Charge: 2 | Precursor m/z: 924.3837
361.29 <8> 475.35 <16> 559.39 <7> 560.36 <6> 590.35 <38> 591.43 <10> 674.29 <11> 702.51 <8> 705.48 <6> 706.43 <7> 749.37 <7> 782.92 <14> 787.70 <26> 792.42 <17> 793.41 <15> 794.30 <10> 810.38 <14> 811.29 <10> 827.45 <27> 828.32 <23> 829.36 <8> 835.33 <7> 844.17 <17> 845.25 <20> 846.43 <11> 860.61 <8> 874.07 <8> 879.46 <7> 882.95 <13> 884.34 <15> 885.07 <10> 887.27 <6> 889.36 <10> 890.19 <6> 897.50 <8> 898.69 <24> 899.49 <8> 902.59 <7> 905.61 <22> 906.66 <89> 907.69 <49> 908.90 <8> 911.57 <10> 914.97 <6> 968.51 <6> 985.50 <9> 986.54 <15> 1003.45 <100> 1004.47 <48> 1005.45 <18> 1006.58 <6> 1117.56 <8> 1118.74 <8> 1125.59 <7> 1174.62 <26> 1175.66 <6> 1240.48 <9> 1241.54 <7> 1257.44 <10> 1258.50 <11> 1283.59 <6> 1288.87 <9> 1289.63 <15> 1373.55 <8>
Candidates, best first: {"C[Carbamidomethyl]LGNNN[Deamidated]GNPNSDDNSVR": 0.85, "C[Carbamidomethyl]LGNN[Deamidated]NGNPNSDDNSVR": 0.05}
The fragments leave the site open.
Chemical formula: C69H110N26O32S
Monoisotopic mass: 1846.7500 Da
Intensity explained: 56%
Bond coverage: 11 of 16
Neutral mass: 1846.753 Da
Annotated peaks for the leading candidate:
m/z 361.29: y3
m/z 475.35: y4
m/z 590.35: y5
m/z 591.43: y5 isotope
m/z 674.29: b6
m/z 702.51: y13++
m/z 705.48: y6
m/z 792.42: y7
m/z 827.45: b8-H2O
m/z 845.25: b8
m/z 846.43: b8 isotope
m/z 906.66: y8
m/z 907.69: y8 isotope
m/z 985.50: y9-H2O
m/z 1003.45: y9
m/z 1004.47: y9 isotope
m/z 1117.56: y10
m/z 1125.59: b11-H2O
m/z 1174.62: y11
m/z 1175.66: y11 isotope
m/z 1240.48: b12-H2O
m/z 1258.50: b12
m/z 1289.63: y12
m/z 1373.55: b13

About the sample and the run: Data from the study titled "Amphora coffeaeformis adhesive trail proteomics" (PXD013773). The sample material stems from Amphora coffeiformis. The sample: material: adhesive trail material. Digest: trypsin. Fragmented using CID. The fragment scans are low resolution (about ±0.5 m/z).